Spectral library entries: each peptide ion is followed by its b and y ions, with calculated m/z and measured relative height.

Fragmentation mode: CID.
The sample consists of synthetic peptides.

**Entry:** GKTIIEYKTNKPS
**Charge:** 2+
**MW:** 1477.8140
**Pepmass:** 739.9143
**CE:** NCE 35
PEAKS
1293.705 (0.044) = y11
1276.726 (0.471) = b11
1192.657 (0.074) = y10
1148.631 (0.119) = b10
1079.573 (0.378) = y9
1034.588 (0.060) = b9
966.489 (0.263) = y8
933.540 (0.165) = b8
837.446 (0.209) = y7
805.445 (0.095) = b7
711.404 (0.013) = y12++
687.393 (0.324) = b12++
674.383 (0.281) = y6
647.356 (0.273) = y11++
642.382 (0.091) = b6
638.867 (1.000) = b11++
596.832 (0.052) = y10++
574.819 (0.020) = b10++
546.288 (0.146) = y5
540.290 (0.074) = y9++
513.340 (0.115) = b5
467.274 (0.022) = b8++
445.241 (0.019) = y4
419.227 (0.020) = y7++
403.226 (0.003) = b7++
400.255 (0.102) = b4
331.198 (0.014) = y3
287.171 (0.040) = b3
END

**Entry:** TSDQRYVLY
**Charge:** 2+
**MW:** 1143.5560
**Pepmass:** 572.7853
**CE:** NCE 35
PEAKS
1043.516 (0.005) = y8
963.489 (0.617) = b8
956.484 (0.094) = y7
850.405 (0.912) = b7
841.457 (0.042) = y6
751.337 (0.087) = b6
713.398 (0.030) = y5
588.274 (0.059) = b5
557.297 (0.027) = y4
522.261 (0.012) = y8++
482.248 (1.000) = b8++
478.745 (0.017) = y7++
432.173 (0.039) = b4
425.706 (0.163) = b7++
394.234 (0.028) = y3
376.172 (0.022) = b6++
357.203 (0.002) = y5++
304.114 (0.015) = b3
295.165 (0.482) = y2
294.640 (0.003) = b5++
189.087 (0.017) = b2
182.081 (0.189) = y1
END

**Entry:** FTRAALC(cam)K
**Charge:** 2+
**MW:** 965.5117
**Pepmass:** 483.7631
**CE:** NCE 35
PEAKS
820.413 (0.591) = b7
819.451 (0.028) = y7
718.403 (0.060) = y6
660.383 (1.000) = b6
562.302 (0.105) = y5
547.299 (0.222) = b5
491.265 (0.032) = y4
476.262 (0.037) = b4
420.228 (0.113) = y3
410.710 (0.093) = b7++
410.229 (0.093) = y7++
405.224 (0.083) = b3
359.705 (0.034) = y6++
330.695 (0.050) = b6++
307.143 (0.335) = y2
274.153 (0.033) = b5++
249.123 (0.026) = b2
246.136 (0.008) = y4++
147.113 (0.078) = y1
END

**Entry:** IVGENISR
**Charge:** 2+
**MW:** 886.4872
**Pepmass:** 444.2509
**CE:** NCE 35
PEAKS
774.410 (0.044) = y7
713.383 (0.004) = b7
675.342 (1.000) = y6
626.351 (0.012) = b6
618.321 (0.020) = y5
513.267 (0.005) = b5
489.278 (0.040) = y4
399.224 (0.020) = b4
387.709 (0.033) = y7++
375.235 (0.011) = y3
338.175 (0.004) = y6++
270.181 (0.011) = b3
262.151 (0.029) = y2
245.143 (0.001) = y4++
213.160 (0.233) = b2
175.119 (0.004) = y1
END

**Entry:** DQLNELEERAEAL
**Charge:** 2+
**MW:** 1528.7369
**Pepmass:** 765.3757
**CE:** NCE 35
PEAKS
1398.650 (0.005) = b12
1327.612 (0.156) = b11
1286.659 (0.045) = y11
1198.570 (0.082) = b10
1173.575 (0.073) = y10
1127.533 (0.089) = b9
1059.532 (0.039) = y9
971.432 (0.077) = b8
930.489 (0.090) = y8
842.389 (0.049) = b7
817.405 (0.102) = y7
713.346 (0.055) = b6
707.862 (0.011) = y12++
699.828 (1.000) = b12++
688.362 (0.074) = y6
664.310 (0.557) = b11++
643.833 (0.066) = y11++
600.262 (0.161) = b5
599.789 (0.161) = b10++
564.270 (0.033) = b9++
559.320 (0.084) = y5
530.269 (0.001) = y9++
471.220 (0.021) = b4
465.748 (0.001) = y8++
409.206 (0.001) = y7++
403.219 (0.015) = y4
357.177 (0.045) = b3
332.182 (0.011) = y3
244.093 (0.039) = b2
END

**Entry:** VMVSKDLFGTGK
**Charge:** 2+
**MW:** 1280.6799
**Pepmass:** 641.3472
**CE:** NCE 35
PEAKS
1182.619 (0.024) = y11
1135.582 (0.061) = b11
1078.560 (0.041) = b10
1051.578 (0.564) = y10
977.512 (0.014) = b9
952.510 (0.709) = y9
920.491 (0.140) = b8
865.478 (0.300) = y8
773.423 (0.080) = b7
737.383 (0.481) = y7
660.339 (0.116) = b6
622.356 (0.384) = y6
591.813 (0.445) = y11++
568.294 (0.163) = b11++
545.312 (0.053) = b5
526.293 (1.000) = y10++
509.272 (0.207) = y5
489.260 (0.019) = b9++
476.759 (0.101) = y9++
433.243 (0.051) = y8++
417.217 (0.029) = b4
387.215 (0.013) = b7++
369.195 (0.015) = y7++
362.203 (0.145) = y4
330.185 (0.103) = b3
305.182 (0.074) = y3
231.116 (0.289) = b2
204.134 (0.057) = y2
END

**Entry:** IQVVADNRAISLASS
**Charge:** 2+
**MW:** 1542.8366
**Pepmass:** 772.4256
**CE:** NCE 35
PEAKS
1351.769 (0.044) = b13
1302.701 (0.074) = y13
1280.732 (0.205) = b12
1203.633 (0.078) = y12
1167.648 (0.167) = b11
1104.564 (0.102) = y11
1080.616 (1.000) = b10
1033.527 (0.067) = y10
967.532 (0.112) = b9
918.500 (0.056) = y9
896.495 (0.069) = b8
804.457 (0.016) = y8
740.394 (0.046) = b7
719.904 (0.591) = b14++
676.388 (0.856) = b13++
651.854 (0.015) = y13++
648.356 (0.031) = y7
640.870 (0.283) = b12++
602.320 (0.017) = y12++
584.328 (0.132) = b11++
577.319 (0.062) = y6
540.812 (0.056) = b10++
511.324 (0.036) = b5
484.270 (0.027) = b9++
464.235 (0.229) = y5
440.287 (0.033) = b4
377.203 (0.026) = y4
341.218 (0.085) = b3
264.119 (0.020) = y3
242.150 (0.038) = b2
END

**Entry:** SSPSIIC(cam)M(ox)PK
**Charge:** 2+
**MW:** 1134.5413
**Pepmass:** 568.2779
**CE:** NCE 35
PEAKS
1048.517 (0.001) = y9
989.443 (0.002) = b9
961.485 (0.028) = y8
892.390 (0.011) = b8
864.432 (0.017) = y7
777.400 (0.022) = y6
745.355 (0.013) = b7
664.316 (0.150) = y5
585.324 (0.023) = b6
551.232 (0.078) = y4
524.762 (0.007) = y9++
481.246 (1.000) = y8++
432.720 (0.001) = y7++
391.201 (0.020) = y3
389.204 (0.001) = y6++
359.156 (0.005) = b4
332.661 (0.001) = y5++
272.124 (0.001) = b3
244.166 (0.007) = y2
175.071 (0.003) = b2
END